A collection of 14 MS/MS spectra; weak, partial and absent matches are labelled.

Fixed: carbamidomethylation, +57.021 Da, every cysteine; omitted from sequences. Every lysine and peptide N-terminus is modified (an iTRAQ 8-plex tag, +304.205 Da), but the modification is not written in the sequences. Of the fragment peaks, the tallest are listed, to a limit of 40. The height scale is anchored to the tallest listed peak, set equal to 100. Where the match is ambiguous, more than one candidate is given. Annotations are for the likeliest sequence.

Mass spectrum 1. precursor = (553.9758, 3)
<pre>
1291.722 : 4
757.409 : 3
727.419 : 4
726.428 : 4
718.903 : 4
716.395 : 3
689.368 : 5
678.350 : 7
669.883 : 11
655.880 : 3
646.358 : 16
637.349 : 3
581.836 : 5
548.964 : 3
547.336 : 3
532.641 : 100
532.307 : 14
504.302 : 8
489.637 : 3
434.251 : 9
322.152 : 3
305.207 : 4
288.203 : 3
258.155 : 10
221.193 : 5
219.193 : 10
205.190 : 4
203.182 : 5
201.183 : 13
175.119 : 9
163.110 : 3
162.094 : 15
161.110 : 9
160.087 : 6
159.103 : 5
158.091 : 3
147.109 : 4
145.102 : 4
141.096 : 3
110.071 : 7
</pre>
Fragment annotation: y1+ = 175.119, y2+ = 322.152, b1+ = 434.251, b2+ = 547.336, b6++ = 669.883, y1-NH3+ = 158.091, y2-CH4SO+ = 258.155, precursor-CH4SO+++ = 532.641
ID: ELTEKEM[Oxidation]R, probability 60%

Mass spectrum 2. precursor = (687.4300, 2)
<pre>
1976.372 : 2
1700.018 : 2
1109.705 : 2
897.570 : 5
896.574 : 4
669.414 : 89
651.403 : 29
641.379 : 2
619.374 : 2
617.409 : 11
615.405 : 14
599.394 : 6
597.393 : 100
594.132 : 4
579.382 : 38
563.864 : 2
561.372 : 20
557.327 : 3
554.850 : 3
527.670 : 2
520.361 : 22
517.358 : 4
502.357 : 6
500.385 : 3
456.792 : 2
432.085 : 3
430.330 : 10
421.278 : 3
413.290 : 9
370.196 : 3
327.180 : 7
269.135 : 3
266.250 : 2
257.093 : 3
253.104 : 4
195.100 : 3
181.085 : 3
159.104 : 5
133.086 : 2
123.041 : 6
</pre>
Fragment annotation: none
ID: unknown

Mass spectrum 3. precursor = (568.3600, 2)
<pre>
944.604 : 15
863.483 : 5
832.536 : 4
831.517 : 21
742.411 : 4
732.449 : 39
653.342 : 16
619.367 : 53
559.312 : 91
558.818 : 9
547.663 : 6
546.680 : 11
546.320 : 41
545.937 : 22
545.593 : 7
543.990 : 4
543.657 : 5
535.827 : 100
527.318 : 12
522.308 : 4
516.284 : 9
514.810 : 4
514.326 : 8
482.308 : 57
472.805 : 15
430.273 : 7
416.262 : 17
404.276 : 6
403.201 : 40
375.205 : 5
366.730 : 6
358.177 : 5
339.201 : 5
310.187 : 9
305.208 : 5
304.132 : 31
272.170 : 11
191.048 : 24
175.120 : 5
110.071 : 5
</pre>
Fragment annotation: y1+ = 175.120, y4+ = 522.308, y5+ = 619.367, y5++ = 310.187, y6+ = 732.449, y6++ = 366.730, b1+ = 404.276
ID: VLPYALR, probability 30%

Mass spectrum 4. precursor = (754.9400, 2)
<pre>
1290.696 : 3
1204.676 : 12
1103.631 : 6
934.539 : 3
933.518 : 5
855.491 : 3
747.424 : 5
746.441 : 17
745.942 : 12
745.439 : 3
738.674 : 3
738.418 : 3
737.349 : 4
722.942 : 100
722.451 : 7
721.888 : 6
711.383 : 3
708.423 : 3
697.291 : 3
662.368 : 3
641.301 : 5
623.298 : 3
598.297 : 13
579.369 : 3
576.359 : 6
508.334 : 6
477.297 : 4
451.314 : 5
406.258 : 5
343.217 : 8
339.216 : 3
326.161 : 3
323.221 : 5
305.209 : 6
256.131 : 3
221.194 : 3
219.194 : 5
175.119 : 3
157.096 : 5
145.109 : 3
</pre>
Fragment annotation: y1+ = 175.119, y6+ = 662.368, y9+ = 933.518, y11+ = 1103.631, b1+ = 406.258, b2+ = 477.297, b3+ = 576.359, precursor-CH4SO++ = 722.942, precursor-H2O++ = 745.942, precursor-NH3++ = 746.441
ID: TAVATVGM[Oxidation]AVIR, probability 70%

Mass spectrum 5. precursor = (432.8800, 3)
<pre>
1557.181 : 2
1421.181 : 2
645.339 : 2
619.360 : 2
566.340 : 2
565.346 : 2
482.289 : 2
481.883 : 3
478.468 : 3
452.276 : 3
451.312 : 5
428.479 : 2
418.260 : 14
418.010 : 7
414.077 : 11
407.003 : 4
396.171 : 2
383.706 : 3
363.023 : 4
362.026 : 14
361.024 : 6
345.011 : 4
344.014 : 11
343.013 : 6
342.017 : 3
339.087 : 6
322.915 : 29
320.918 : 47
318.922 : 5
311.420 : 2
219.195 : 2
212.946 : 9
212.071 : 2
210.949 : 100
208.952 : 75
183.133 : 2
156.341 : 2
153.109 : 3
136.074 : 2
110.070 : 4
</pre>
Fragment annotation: none
ID: unidentified

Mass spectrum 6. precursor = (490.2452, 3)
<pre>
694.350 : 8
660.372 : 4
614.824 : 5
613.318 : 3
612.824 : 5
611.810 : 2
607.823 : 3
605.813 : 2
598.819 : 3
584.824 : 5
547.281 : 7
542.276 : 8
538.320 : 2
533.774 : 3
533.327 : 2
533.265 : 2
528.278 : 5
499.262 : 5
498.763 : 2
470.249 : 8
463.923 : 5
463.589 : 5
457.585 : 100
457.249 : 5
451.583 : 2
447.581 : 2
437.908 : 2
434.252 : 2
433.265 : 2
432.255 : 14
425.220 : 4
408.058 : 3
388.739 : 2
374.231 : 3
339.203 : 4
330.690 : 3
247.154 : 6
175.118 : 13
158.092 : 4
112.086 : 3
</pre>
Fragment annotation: y1+ = 175.118, y4+ = 432.255, y5+ = 547.281, y6+ = 694.350, y8++ = 499.262, y1-NH3+ = 158.092, b3-H3PO4++ = 339.203, b5-H3PO4++ = 470.249, b6-H3PO4++ = 498.763, b7-H3PO4++ = 542.276, b8-H3PO4++ = 598.819, precursor-H3PO4+++ = 457.585, immonium R-NH3 = 112.086
ID: S[Phospho]FRFDGSLR, probability 99%

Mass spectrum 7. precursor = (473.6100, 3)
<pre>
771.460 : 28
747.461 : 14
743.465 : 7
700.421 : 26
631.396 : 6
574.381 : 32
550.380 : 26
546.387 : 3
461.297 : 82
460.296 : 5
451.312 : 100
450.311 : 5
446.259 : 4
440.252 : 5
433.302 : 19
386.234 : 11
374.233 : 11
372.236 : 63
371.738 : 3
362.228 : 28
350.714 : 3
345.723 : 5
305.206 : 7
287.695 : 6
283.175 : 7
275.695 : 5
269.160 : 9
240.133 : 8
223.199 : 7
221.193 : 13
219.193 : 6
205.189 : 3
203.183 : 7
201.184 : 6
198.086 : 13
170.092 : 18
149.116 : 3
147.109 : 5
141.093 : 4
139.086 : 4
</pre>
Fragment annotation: y1+ = 451.312, y2+ = 550.380, y2++ = 275.695, b1+ = 362.228, b2+ = 461.297, b3+ = 574.381, b4+ = 631.396, y4-H3PO4++ = 345.723, y5-H3PO4+ = 747.461, y5-H3PO4++ = 374.233, b5-H3PO4+ = 700.421, b6-H3PO4+ = 771.460, a2+ = 433.302, a3+ = 546.387
ID: GVLGS[Phospho]AVK, probability 98%

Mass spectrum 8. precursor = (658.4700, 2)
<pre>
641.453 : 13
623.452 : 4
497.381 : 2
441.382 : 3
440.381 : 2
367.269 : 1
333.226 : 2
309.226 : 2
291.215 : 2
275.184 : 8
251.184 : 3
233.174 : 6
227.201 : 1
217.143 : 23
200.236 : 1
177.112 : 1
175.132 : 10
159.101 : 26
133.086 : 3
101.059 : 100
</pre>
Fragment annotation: none
ID: unknown

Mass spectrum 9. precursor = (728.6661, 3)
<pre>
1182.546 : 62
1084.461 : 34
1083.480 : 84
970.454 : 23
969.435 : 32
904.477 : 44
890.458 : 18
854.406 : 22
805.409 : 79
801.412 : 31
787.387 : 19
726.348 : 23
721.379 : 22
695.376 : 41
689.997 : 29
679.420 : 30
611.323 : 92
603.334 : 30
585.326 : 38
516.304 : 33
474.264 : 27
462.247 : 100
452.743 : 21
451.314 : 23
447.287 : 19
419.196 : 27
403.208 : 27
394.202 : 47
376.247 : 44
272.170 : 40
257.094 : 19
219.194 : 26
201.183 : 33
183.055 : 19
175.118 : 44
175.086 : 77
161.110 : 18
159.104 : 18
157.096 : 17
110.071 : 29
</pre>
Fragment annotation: none
ID: none found

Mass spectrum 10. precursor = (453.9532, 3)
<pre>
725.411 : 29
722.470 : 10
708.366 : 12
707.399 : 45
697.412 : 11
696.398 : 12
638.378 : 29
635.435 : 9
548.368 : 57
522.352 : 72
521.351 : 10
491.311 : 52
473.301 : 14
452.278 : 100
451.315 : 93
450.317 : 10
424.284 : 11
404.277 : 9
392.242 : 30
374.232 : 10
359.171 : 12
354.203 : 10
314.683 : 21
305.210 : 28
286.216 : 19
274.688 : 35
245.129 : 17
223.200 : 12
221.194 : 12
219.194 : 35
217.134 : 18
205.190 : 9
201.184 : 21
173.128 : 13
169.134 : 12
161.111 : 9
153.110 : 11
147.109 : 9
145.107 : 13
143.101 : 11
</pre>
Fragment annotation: y1+ = 451.315, y2+ = 522.352, y3+ = 635.435, y4+ = 722.470, b1+ = 392.242, b2+ = 491.311, b3+ = 638.378, b4+ = 725.411, b2-H2O+ = 473.301, b4-H2O+ = 707.399, a4+ = 697.412, intact tag = 305.210
ID: SVFSLAK, probability 95%

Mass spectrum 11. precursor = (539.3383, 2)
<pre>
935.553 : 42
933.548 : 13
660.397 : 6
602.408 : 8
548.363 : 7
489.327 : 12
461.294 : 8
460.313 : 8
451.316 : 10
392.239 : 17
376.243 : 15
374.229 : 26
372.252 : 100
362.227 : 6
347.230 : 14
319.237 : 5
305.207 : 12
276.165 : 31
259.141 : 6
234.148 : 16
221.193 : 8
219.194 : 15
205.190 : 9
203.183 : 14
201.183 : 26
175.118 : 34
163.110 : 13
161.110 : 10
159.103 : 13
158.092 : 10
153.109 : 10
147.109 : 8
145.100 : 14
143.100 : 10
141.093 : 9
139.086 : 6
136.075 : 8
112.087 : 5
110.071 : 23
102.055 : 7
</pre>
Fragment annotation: y1+ = 175.118, y2+ = 276.165, b1+ = 376.243, b2+ = 489.327, b3+ = 602.408, y1-NH3+ = 158.092, y2-NH3+ = 259.141, immonium E = 102.055, immonium R-NH3 = 112.087, intact tag = 305.207
ID: AILAETR, probability 70%

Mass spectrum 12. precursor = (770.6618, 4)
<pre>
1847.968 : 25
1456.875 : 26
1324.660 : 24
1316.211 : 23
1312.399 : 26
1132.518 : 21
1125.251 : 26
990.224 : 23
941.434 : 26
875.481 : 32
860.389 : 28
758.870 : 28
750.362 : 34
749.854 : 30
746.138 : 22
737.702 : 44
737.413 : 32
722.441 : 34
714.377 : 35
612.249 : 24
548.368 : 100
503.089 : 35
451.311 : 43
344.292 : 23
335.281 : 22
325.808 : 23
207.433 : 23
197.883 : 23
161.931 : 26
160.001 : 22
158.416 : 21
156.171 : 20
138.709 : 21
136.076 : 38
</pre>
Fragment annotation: none
ID: no reliable match

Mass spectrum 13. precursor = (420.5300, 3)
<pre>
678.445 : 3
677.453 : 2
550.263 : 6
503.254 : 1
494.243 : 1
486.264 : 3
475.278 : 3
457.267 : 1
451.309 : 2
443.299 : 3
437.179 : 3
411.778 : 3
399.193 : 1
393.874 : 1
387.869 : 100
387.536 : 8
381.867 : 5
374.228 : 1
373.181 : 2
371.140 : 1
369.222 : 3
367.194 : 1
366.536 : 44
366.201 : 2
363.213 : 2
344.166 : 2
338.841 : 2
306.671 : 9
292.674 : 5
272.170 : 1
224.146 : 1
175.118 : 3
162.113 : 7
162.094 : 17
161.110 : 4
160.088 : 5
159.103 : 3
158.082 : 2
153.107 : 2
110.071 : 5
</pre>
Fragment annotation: y1+ = 175.118, y3+ = 437.179, y4+ = 550.263, y5++ = 344.166, y3-CH4SO+ = 373.181, y4-CH4SO+ = 486.264, b2-H3PO4+ = 475.278, b3-H3PO4++ = 306.671, b4-H3PO4++ = 363.213, b6-H3PO4++ = 494.243, precursor-H3PO4+++ = 387.869, immonium H = 110.071
ID: S[Phospho]THLM[Oxidation]DR, probability 30% / ST[Phospho]HLM[Oxidation]DR, probability 10%

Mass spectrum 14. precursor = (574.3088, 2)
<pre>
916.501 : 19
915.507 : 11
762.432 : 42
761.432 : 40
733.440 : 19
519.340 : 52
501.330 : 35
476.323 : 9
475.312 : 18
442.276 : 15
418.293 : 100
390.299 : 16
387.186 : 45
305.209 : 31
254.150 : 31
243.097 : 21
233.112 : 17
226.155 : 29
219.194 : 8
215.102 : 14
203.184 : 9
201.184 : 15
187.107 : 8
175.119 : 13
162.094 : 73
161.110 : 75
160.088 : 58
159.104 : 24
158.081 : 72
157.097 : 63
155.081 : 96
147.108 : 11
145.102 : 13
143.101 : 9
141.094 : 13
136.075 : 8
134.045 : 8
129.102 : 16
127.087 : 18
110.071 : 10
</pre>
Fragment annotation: none
ID: no reliable match

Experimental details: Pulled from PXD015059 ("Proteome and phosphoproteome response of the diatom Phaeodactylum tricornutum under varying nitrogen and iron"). The sample is from Phaeodactylum tricornutum. Digestion of the proteins employed trypsin. MS/MS acquired on LTQ Orbitrap Velos.